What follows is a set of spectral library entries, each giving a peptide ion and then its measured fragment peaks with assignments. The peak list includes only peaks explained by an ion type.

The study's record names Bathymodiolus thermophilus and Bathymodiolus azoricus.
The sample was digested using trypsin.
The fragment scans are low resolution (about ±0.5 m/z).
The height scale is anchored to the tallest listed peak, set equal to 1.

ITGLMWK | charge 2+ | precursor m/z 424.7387
187.1[0.20] a_2
215.2[0.31] b_2
333.3[0.04] y_2
357.4[0.04] a_4
385.4[0.03] b_4
415.9[0.89] precursor-18^2
464.4[0.09] y_3
465.5[0.03] y_3 M+1
516.3[0.06] b_5
517.3[0.02] b_5 M+1
577.4[0.02] y_4
578.4[0.01] y_4 M+1
634.4[1.00] y_5
635.4[0.35] y_5 M+1
702.4[0.03] b_6
735.5[0.30] y_6
736.4[0.13] y_6 M+1
Reliability: 0.99

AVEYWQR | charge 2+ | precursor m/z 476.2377
143.1[0.11] a_2
171.1[0.24] b_2
175.1[0.06] y_1
300.2[0.14] b_3
303.3[0.10] y_2
382.4[0.13] y_5-18^2
391.4[0.18] y_5^2
435.3[0.03] a_4
440.9[0.03] y_6^2
463.3[0.13] b_4
464.3[0.01] b_4 M+1
467.5[0.30] precursor-18^2
489.3[0.25] y_3
490.2[0.03] y_3 M+1
649.3[0.06] b_5
650.4[0.02] b_5 M+1
652.3[0.44] y_4
653.3[0.14] y_4 M+1
777.4[0.06] b_6
778.4[0.03] b_6 M+1
781.4[1.00] y_5
782.4[0.36] y_5 M+1
Reliability: 0.99

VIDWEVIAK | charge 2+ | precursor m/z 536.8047
185.2[0.13] a_2
213.2[0.15] b_2
328.2[0.05] b_3
559.3[0.05] y_5
643.4[0.08] b_5
745.5[0.11] y_6
746.5[0.06] y_6 M+1
855.5[0.04] b_7
860.5[1.00] y_7
861.5[0.40] y_7 M+1
Reliability: 0.98

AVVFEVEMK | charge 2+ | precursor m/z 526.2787
171.1[0.19] b_2
270.4[0.21] b_3
278.3[0.07] y_2
407.3[0.08] y_3
417.4[0.15] b_4
441.5[0.73] y_7^2
517.0[0.36] precursor-18^2
546.4[0.06] b_5
635.4[0.23] y_5
636.4[0.05] y_5 M+1
645.5[0.08] b_6
774.6[0.05] b_7
782.5[0.82] y_6
783.6[0.28] y_6 M+1
881.5[1.00] y_7
882.6[0.39] y_7 M+1
Reliability: 0.99